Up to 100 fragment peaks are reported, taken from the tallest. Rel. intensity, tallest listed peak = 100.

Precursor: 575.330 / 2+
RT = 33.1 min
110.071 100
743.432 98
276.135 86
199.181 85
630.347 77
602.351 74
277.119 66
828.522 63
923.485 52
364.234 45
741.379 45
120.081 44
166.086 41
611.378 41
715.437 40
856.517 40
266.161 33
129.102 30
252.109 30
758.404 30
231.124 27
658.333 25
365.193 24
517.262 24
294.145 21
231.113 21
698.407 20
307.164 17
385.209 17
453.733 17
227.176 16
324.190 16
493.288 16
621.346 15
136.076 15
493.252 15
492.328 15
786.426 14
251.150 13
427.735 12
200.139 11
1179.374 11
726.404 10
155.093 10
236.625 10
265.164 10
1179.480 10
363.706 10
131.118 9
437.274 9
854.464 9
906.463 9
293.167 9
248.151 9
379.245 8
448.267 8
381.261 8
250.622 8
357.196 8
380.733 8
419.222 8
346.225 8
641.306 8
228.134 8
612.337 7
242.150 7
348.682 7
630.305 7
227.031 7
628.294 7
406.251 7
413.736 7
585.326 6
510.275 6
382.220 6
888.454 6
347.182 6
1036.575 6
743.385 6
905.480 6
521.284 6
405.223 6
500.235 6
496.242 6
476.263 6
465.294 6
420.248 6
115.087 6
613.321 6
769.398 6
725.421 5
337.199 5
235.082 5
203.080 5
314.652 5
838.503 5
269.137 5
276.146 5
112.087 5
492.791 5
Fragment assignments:
mz,ion
110.071,imm(H)
120.081,imm(F)
166.086,y1
199.181,a2
200.139,int. NI-CO
227.176,b2
228.134,int. NI
242.150,int. IQ
251.150,int. LH
252.109,int. HN
266.161,int. HK
276.135,y2-H2O
277.119,y2-NH3
294.145,y2
346.225,b3-H2O
363.706,b6-NH3^2
364.234,b3
365.193,int. HNI
379.245,int. LHK
420.248,b7-NH3^2
453.733,y7-NH3^2
492.328,b4
492.791,b8^2
493.252,int. HNIQ
493.288,int. KHNI
510.275,y8-NH3^2
517.262,int. HKHN
611.378,b5-H2O
641.306,y5-NH3
658.333,y5
715.437,a6
725.421,b6-H2O
726.404,b6-NH3
743.432,b6
769.398,y6-NH3
786.426,y6
828.522,a7
838.503,b7-H2O
856.517,b7
906.463,y7-NH3
923.485,y7
1036.575,y8
Candidates:
  ILHKHNIQF: 99%
Modifications: none
Matched intensity: 62%
Backbone bonds with an ion: 7 of 8
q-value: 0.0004
Protein match: Glutaredoxin-3 (GLRX3, O76003)
Taxon: Homo sapiens
Observed mass: 1148.645 Da
Stretches of unproven order: H5-N6

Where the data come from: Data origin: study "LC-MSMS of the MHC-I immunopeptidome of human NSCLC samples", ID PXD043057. Organism of origin: Homo sapiens. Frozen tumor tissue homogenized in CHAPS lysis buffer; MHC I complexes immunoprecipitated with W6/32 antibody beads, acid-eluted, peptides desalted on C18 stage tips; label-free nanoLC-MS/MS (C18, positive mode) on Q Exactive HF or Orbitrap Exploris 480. Recorded for this sample: material: lung tumor tissue; clinical group: non-small cell lung carcinoma; extract: MHC class I immunoprecipitation (W6/32), eluted peptides. Digestion enzyme: none used.